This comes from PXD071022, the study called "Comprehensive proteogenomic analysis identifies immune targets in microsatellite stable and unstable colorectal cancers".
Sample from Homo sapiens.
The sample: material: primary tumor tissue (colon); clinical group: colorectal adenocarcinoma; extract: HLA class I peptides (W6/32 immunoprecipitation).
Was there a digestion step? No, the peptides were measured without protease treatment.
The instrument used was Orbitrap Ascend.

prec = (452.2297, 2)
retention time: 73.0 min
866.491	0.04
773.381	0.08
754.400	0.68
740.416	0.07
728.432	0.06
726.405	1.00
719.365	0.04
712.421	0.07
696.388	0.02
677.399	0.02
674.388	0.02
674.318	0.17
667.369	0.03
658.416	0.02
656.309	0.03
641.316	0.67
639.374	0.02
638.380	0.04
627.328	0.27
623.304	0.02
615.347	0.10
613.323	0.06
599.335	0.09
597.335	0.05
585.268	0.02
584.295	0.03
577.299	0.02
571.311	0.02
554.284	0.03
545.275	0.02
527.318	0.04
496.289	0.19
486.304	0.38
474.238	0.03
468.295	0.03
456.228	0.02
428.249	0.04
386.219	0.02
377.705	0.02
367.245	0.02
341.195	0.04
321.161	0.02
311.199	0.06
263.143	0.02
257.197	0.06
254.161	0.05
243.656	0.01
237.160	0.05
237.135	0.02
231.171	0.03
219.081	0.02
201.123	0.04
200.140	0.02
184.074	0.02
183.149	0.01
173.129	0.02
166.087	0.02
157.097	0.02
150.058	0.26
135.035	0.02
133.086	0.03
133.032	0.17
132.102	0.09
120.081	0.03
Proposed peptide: SPRWGGIM, probability 99%
Molecular formula: C40H62N12O10S
Precursor error: +1.8 ppm
Matched intensity: 52%
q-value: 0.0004
Protein's organism: Homo sapiens
Precursor neutral mass: 902.445 Da
Labelled peaks:
y1 150.058
y2 263.143
y6 719.365
b3 341.195
b5 584.295
b6 641.316
b6^2 321.161
b7 754.400
b7^2 377.705
b6-18 623.304
a2 157.097
a6 613.323
a7 726.405
internal PRWGG 554.284
internal PRWGGI 667.369